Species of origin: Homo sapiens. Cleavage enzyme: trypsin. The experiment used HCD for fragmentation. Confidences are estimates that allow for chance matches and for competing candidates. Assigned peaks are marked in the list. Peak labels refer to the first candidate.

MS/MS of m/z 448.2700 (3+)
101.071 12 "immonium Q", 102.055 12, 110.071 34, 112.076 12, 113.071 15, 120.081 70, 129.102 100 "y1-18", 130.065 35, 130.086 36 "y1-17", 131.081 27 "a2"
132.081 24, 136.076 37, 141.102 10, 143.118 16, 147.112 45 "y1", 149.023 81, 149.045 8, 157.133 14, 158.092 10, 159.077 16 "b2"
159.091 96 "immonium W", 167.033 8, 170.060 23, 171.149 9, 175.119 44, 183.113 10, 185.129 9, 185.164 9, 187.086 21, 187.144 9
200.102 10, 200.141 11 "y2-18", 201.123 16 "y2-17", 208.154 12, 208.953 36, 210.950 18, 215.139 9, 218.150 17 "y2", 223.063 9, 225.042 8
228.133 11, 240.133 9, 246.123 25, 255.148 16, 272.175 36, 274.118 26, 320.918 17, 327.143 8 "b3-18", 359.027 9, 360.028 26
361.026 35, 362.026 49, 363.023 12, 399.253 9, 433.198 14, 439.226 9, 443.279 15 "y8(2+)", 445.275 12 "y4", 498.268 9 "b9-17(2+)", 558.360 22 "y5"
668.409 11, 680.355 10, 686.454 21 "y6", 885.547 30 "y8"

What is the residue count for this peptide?
12 amino acid residues.

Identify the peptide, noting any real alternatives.
ASWIAQKLNLAK
Estimated confidence: fairly high